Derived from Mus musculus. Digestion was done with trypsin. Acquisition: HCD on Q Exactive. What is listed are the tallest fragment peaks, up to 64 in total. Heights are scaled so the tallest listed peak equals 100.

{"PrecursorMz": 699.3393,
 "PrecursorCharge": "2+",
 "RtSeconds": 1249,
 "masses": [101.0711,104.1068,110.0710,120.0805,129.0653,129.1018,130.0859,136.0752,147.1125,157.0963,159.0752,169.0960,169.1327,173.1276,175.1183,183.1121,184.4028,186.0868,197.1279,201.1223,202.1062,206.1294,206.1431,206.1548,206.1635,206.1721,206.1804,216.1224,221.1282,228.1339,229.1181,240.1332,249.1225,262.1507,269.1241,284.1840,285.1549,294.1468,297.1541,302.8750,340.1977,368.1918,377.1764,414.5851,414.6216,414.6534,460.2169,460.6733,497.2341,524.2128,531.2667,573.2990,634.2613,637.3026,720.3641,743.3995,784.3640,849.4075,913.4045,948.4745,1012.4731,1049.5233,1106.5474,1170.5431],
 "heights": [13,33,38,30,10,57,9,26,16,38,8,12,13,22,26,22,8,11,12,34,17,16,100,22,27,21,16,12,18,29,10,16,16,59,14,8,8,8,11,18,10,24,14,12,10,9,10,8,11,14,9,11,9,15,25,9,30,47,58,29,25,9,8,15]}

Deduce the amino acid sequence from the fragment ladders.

With m/z 699.3393 and charge 2+, the precursor has a neutral mass of 1396.664 Da.

y ladder, starting at 19.018 for water plus a proton, read from the C-terminus:
y1 175.1183: +156.1005 = R
y2 262.1507: +87.0324 = S
y3 377.1764: +115.0257 = D
y4 524.2128: +147.0364 = M(+15.99)
y6 784.3640: +260.1512 = tentatively F + L/I, order unknown
y7 913.4045: +129.0405 = E
y8 1012.4731: +99.0686 = V
y10 1170.5431: +158.0700 = tentatively A + S, or G + T, order unknown
MH+ minus the last y ion: 227.13 = tentatively A + R, or L/I + N, or Q + V, order unknown

b ladder, starting at 1.007 for a proton, read from the N-terminus:
b? 157.0963: +156.0890 = tentatively R, or G + V, order unknown
b? 228.1339: +71.0376 = A
b? 285.1549: +57.0210 = G

Joining the ladders at b 285.1549 and y 1012.4731: 101.05 = T

These steps get as far as [156.0890 Da]AGTVE[260.1512 Da]M[Oxidation]DSR, leaving the gaps open.

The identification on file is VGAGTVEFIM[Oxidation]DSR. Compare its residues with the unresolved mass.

VG weighs 156.090, for the gap of 156.0890.
FI weighs 260.152, for the gap of 260.1512.
Calculated mass 1396.666 Da; observed 1396.664 Da.

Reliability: secure
Fragment assignments:
120.0805,Imm-F
129.1018,a2
157.0963,b2
175.1183,y1
186.0868,int. GAG
228.1339,b3
262.1507,y2
285.1549,b4
368.1918,b5-H2O
377.1764,y3
460.2169,y4-CH4SO
524.2128,y4
573.2990,y5-CH4SO
720.3641,y6-CH4SO
784.3640,y6
849.4075,y7-CH4SO
913.4045,y7
948.4745,y8-CH4SO
1012.4731,y8
1049.5233,y9-CH4SO
1106.5474,y10-CH4SO
1170.5431,y10